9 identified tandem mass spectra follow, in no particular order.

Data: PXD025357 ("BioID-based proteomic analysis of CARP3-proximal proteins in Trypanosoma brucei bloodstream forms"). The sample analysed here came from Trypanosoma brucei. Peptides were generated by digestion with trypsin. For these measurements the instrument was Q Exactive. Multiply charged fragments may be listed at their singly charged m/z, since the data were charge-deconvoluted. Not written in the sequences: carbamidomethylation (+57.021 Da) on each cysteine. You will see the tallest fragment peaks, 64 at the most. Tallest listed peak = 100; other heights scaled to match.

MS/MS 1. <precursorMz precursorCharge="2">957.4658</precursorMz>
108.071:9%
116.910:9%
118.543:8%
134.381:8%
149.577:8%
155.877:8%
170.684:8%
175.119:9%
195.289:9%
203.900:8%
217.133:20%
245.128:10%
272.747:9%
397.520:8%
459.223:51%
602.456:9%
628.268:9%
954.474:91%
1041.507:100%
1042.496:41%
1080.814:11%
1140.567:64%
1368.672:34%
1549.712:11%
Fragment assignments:
175.119 → y1 +R
954.474 → y8
1041.507 → y9 +S
1140.567 → y10 +V
1368.672 → y12 +DL
217.133 → int. PF-28
245.128 → int. PF
459.223 → int. PFVD
Suggested sequence: DSPFVDLVSPGGEYLYR
Conf.: 0.90
Error: -1.9 ppm
Order not fixed by the main ion series: D1-V5, D6-L7, P10-Y16

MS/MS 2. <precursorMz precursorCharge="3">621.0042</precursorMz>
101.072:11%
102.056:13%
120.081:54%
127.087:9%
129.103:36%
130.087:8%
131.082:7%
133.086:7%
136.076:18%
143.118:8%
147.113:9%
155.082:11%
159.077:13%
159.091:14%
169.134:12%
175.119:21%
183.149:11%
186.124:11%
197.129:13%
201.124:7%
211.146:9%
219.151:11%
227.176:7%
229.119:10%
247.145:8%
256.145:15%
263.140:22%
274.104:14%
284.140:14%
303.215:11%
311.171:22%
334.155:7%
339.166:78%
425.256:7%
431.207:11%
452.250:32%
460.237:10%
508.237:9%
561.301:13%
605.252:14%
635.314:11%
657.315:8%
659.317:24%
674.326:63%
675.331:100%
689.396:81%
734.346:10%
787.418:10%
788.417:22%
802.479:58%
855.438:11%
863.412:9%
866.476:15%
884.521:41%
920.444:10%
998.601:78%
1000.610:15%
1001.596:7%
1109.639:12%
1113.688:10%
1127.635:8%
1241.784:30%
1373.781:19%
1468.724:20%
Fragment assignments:
147.113 → y1 +K
303.215 → y2 +R
689.396 → y6
802.479 → y7 +I
998.601 → y9 +PV
1127.635 → y10 +E
1373.781 → y12 +FV
863.412 → b7
129.103 → y1-18
130.087 → y1-17
884.521 → y8-17
1109.639 → y10-18
284.140 → b3-18
431.207 → int. PWF
659.317 → int. PWFVE
102.056 → E immonium
120.081 → F immonium
159.091 → W immonium
Suggested sequence: FGPWFVEPVIGTIDRK
Conf.: 0.90
Error: -1.4 ppm
Order not fixed by the main ion series: F1-W4, F5-V6, P8-V9, G11-D14

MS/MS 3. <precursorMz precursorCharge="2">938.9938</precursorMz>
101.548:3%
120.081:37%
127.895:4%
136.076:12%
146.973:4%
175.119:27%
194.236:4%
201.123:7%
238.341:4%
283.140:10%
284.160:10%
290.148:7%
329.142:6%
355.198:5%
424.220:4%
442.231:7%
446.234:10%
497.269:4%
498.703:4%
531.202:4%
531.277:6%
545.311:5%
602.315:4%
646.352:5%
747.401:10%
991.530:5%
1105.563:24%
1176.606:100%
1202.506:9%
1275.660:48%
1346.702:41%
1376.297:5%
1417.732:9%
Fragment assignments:
175.119 → y1 +R
290.148 → y2 +D
446.234 → y4 +GV
545.311 → y5 +V
646.352 → y6 +T
747.401 → y7 +T
991.530 → y9 +ML
1105.563 → y10 +N
1176.606 → y11 +A
1275.660 → y12 +V
1346.702 → y13 +A
1417.732 → y14 +A
531.277 → b6
602.315 → b7 +A
284.160 → b3-18
442.231 → b5-18
201.123 → int. IS
Suggested sequence: STISAAAVANMLTTVGVDR
Conf.: 0.98
Error: +0.3 ppm
Order not fixed by the main ion series: S1-A5, M11-L12, G16-V17

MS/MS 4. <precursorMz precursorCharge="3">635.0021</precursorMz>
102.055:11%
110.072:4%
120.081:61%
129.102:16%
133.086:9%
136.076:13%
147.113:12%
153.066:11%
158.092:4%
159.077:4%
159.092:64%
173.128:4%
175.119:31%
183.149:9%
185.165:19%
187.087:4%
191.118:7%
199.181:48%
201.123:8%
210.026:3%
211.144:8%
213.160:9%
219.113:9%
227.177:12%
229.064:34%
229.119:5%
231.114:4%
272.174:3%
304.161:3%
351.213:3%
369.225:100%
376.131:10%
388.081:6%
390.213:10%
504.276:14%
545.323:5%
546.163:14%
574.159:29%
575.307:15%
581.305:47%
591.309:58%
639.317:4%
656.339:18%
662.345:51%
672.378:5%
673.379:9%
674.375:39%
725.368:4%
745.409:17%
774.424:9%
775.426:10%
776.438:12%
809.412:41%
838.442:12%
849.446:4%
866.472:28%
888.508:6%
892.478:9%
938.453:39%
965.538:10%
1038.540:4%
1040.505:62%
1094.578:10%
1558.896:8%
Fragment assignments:
175.119 → y1 +R
304.161 → y2 +E
504.276 → y4 +SL
591.309 → y5 +S
662.345 → y6 +A
809.412 → y7 +F
938.453 → y8 +E
656.339 → b7
866.472 → b9 +PL
965.538 → b10 +V
1094.578 → b11 +E
158.092 → y1-17
849.446 → b9-17
102.055 → E immonium
120.081 → F immonium
Suggested sequence: GKLDGNAPLVEFASSLER
Conf.: 0.99
Error: -0.1 ppm
Order not fixed by the main ion series: G1-A7, P8-L9, S15-L16

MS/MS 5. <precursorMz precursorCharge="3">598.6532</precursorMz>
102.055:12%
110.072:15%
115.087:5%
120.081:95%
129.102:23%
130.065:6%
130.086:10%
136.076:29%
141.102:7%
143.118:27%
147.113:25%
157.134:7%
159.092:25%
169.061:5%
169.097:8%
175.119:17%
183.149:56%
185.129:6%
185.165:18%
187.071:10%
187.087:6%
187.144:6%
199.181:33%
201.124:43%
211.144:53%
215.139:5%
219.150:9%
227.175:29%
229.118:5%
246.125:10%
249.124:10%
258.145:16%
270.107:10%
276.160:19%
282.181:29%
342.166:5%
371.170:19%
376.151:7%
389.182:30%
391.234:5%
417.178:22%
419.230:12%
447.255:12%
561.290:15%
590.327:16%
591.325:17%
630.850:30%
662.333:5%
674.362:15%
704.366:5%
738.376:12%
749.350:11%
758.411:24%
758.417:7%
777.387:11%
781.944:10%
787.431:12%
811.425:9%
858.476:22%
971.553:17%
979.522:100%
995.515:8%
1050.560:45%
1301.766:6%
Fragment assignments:
147.113 → y1 +K
276.160 → y2 +E
561.290 → y5 +GLD
674.362 → y6 +I
811.425 → y7 +H
979.522 → y9 +PA
1050.560 → y10 +A
630.850 → y12^2 +PL
187.071 → b2 +EG
129.102 → y1-18
130.086 → y1-17
258.145 → y2-18
187.087 → y3-18^2
169.061 → b2-18
270.107 → b3-18
417.178 → b4-18
102.055 → a1
282.181 → int. PLA
110.072 → H immonium
120.081 → F immonium
Suggested sequence: EGTFVPLAPAHIGLDEK
Conf.: 0.99
Error: +1.0 ppm
Order not fixed by the main ion series: E1-G2, T3-V5, P6-L7, P9-A10, G13-D15

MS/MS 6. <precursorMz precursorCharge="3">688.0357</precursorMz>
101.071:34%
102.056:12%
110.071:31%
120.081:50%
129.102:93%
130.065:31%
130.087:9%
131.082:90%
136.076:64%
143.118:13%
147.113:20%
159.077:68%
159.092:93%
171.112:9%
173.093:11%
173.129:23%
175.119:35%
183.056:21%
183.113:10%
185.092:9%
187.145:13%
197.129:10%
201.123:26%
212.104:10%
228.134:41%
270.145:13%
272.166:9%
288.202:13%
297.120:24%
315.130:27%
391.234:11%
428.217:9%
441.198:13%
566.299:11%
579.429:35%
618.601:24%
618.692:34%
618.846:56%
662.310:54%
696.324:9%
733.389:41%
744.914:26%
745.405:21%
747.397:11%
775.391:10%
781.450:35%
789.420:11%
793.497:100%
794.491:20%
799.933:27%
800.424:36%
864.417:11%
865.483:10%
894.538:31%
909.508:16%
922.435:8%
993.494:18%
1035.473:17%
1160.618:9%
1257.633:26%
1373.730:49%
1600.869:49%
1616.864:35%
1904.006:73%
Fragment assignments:
175.119 → y1 +R
793.497 → y7
894.538 → y8 +T
744.914 → y14^2
1616.864 → y15 +Q
865.483 → y16^2 +I
1904.006 → y18 +SS
159.077 → b2 +SA
799.933 → y15-18^2
800.424 → y15-17^2
315.130 → b4-18
428.217 → b5-18
131.082 → a2
228.134 → int. GGL
101.071 → Q immonium
102.056 → E immonium
110.071 → H immonium
Suggested sequence: SASSIQGGLTHETPPLLTPR
Conf.: 0.90
Error: -0.1 ppm
Order not fixed by the main ion series: S1-A2, G7-E12, P14-P19

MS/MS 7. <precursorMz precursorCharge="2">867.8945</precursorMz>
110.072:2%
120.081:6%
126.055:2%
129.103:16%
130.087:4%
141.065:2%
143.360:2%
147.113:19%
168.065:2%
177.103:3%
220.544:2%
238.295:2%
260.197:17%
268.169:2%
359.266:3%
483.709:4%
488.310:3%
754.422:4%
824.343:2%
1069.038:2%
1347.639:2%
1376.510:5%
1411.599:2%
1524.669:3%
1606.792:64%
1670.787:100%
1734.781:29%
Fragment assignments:
147.113 → y1 +K
260.197 → y2 +L
359.266 → y3 +V
488.310 → y4 +E
824.343 → b8
129.103 → y1-18
130.087 → y1-17
1411.599 → b13-64
177.103 → a2
1734.781 → precursor
120.081 → F immonium
Suggested sequence: GFSGGM(ox)RDM(ox)FEEVLK
Conf.: 0.90
Error: -0.5 ppm
Order not fixed by the main ion series: G1-D8, M9-E11

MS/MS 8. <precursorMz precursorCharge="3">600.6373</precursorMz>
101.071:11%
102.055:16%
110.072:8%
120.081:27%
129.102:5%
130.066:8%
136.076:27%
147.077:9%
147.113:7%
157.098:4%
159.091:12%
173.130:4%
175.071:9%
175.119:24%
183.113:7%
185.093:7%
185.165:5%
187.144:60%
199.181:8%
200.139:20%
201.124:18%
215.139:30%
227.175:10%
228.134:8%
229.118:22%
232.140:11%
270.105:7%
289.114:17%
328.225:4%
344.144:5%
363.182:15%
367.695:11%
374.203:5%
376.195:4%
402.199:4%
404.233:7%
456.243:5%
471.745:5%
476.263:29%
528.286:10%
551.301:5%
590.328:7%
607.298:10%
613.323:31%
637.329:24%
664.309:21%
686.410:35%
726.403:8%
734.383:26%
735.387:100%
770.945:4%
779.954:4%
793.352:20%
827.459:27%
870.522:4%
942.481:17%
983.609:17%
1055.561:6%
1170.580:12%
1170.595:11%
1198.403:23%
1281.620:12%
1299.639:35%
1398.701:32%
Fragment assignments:
175.119 → y1 +R
232.140 → y2 +G
363.182 → y3 +M
476.263 → y4 +L
613.323 → y5 +H
726.403 → y6 +L
827.459 → y7 +T
942.481 → y8 +D
471.745 → y8^2
1055.561 → y9 +L
528.286 → y9^2
1170.595 → y10 +D
1299.639 → y11 +E
1398.701 → y12 +V
175.071 → b2 +SS
289.114 → b3 +N
402.199 → b4 +I
1281.620 → y11-18
147.077 → a2
374.203 → a4
344.144 → int. VED
456.243 → int. NIVE
102.055 → E immonium
110.072 → H immonium
Suggested sequence: SSNIVEDLDTLHLMGR
Conf.: 0.99
Error: +1.0 ppm
Order not fixed by the main ion series: none

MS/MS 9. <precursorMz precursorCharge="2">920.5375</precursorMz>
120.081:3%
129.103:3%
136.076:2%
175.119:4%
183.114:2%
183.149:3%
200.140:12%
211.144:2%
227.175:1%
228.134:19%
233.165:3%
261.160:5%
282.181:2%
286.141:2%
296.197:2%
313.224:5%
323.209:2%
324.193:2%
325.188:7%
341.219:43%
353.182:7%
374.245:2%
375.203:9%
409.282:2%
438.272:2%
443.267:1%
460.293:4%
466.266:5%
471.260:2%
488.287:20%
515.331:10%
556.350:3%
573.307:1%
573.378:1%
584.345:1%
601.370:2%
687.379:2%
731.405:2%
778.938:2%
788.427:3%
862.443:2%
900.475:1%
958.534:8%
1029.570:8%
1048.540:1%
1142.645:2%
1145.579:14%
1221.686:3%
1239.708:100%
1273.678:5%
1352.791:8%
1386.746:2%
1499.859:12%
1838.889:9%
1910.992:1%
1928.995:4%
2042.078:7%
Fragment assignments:
175.119 → y1 +R
515.331 → y4 +NLI
687.379 → y6 +GD
788.427 → y7 +T
958.534 → y9 +GL
1029.570 → y10 +A
1142.645 → y11 +I
1239.708 → y12 +P
1352.791 → y13 +I
1499.859 → y14 +F
228.134 → b2 +NL
341.219 → b3 +I
488.287 → b4 +F
601.370 → b5 +I
1221.686 → y12-18
323.209 → b3-18
324.193 → b3-17
471.260 → b4-17
584.345 → b5-17
200.140 → a2
313.224 → a3
460.293 → a4
573.378 → a5
183.149 → int. IP-28
211.144 → int. IP
227.175 → int. LI
233.165 → int. IF-28
261.160 → int. IF
282.181 → int. PIA
374.245 → int. LIF
120.081 → F immonium
Suggested sequence: NLIFIPIAGLTGDNLIR
Conf.: 0.99
Error: -0.7 ppm
Order not fixed by the main ion series: N1-L2, G9-L10, G12-D13, N14-I16